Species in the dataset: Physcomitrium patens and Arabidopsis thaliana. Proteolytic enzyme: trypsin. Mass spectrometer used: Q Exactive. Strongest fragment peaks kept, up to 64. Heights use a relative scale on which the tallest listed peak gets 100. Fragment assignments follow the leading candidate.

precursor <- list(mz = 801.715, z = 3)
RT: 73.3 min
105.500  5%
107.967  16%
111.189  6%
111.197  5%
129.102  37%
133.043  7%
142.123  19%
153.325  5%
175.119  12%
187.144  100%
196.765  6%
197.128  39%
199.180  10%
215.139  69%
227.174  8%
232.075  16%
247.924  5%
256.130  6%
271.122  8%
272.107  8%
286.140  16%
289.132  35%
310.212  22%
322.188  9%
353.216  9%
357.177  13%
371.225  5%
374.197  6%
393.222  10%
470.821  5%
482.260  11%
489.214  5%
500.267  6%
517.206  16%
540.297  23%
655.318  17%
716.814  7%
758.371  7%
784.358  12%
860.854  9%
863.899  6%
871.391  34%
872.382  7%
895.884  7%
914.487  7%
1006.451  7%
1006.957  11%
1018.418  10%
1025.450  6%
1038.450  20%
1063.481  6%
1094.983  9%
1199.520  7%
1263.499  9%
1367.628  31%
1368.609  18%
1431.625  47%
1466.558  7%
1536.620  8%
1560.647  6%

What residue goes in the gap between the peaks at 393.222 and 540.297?
It works out to 147.075, which fits phenylalanine (F) (residue mass 147.068).

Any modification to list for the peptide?
Yes, the peptide is modified: deamidation on N4, carbamidomethylation on C8 and oxidation on M15.

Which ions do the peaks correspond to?
y1 (175.119), y2 (322.188), y3 (393.222), y4 (540.297), y5 (655.318), y6 (784.358), y7 (871.391), y8 (1018.418), y13 (1431.625), y16++ (895.884), y19++ (1038.450), y20++ (1094.983), b2 (215.139), b5 (500.267), y11-CH4SO (1199.520), y19-CH4SO++ (1006.451), b2-H2O (197.128), b3-H2O (310.212), b5-H2O (482.260), b15-NH3++ (758.371), a2 (187.144), internal AC(cam) (232.075), internal PAS (256.130), internal IN(deam)G (286.140), internal C(cam)K (289.132), internal N(deam)GLA (357.177), C(cam) immonium (133.043), y19-CH4SO++ isotope (1006.957)

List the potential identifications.
ITIN(deam)GLAC(cam)KPASSAM(ox)SEDFAFR (prob. 95%)